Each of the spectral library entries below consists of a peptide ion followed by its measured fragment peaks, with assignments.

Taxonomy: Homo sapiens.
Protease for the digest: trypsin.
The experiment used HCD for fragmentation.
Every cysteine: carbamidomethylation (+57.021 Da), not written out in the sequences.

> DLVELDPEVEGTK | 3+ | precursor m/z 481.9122
102.055: 17 "E immonium",
120.081: 40,
123.804: 2,
129.102: 27 "y1-H2O",
130.086: 25 "y1-NH3",
130.817: 3,
134.045: 3,
136.075: 30,
141.102: 4,
147.113: 29 "y1",
173.128: 3,
183.113: 5,
197.126: 3,
199.107: 6 "int. PE-CO",
201.123: 100 "a2",
204.784: 4,
214.081: 4,
215.138: 10 "int. EL-CO",
227.102: 15 "int. PE",
229.118: 79 "b2",
230.148: 3 "y2-H2O",
235.107: 18,
242.148: 4,
243.133: 4 "int. EL",
248.162: 3 "y2",
263.102: 5,
285.433: 3,
298.212: 4,
304.112: 4,
305.180: 13 "y3",
306.917: 5,
326.172: 4 "int. LDP",
327.166: 3,
328.185: 13 "b3",
334.135: 3,
342.128: 5 "int. DPE",
342.201: 3 "int. LVE",
380.196: 43 "y7 2+",
404.240: 5,
416.211: 12 "y4-H2O",
424.999: 4,
430.226: 3,
432.234: 12,
434.223: 18 "y4",
457.227: 17 "b4",
463.876: 4,
488.245: 4,
533.292: 35 "y5",
536.279: 4,
536.773: 4,
579.302: 5,
658.347: 4,
662.331: 17 "y6",
717.905: 3,
741.370: 3 "y7-H2O",
759.390: 38 "y7",
760.384: 10,
1168.530: 4
Match confidence: almost certain

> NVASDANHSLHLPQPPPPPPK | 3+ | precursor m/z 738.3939
110.073: 9 "H immonium",
127.088: 4,
141.104: 7,
169.099: 12,
186.125: 100 "a2",
195.115: 5 "int. PP",
198.125: 6 "int. PQ-CO",
214.120: 49 "b2",
226.120: 36 "int. PQ",
244.168: 9 "y2",
285.159: 15 "b3",
323.211: 5 "y3-H2O",
341.221: 35 "y3",
365.221: 17 "y7 2+",
407.233: 6,
438.275: 28 "y4",
467.217: 5,
477.778: 17 "y9 2+",
495.585: 6,
495.918: 7,
517.325: 7,
528.269: 4,
534.323: 4 "y10 2+",
535.329: 54 "y5",
559.776: 10,
565.260: 4 "b11-NH3 2+",
573.773: 42 "b11 2+",
616.317: 4,
630.313: 7 "b12 2+",
632.383: 21 "y6",
636.316: 7,
667.356: 6 "y19 3+",
667.694: 8 "y19 3+ M+1",
729.436: 89 "y7",
733.372: 8,
734.366: 5 "b14-NH3 2+",
742.873: 35 "b14 2+",
771.437: 4 "y14 2+",
791.394: 5 "b15 2+",
796.364: 4,
839.924: 4 "b16 2+",
840.456: 5,
862.385: 4,
863.977: 6 "y16 2+",
905.428: 5,
921.496: 5 "y17 2+",
922.002: 8 "y17 2+ M+1",
933.425: 10,
954.549: 48 "y9",
965.009: 21 "y18 2+",
975.474: 5,
991.505: 5,
992.026: 7 "y19-NH3 2+",
1000.530: 47 "y19 2+",
1009.479: 10 "b10",
1046.513: 14,
1067.641: 6 "y10",
1146.543: 15 "b11",
1200.590: 4,
1204.698: 7 "y11",
1242.607: 4 "b12-NH3",
1259.625: 18 "b12",
1271.631: 11,
1404.814: 4 "y13"
Match confidence: almost certain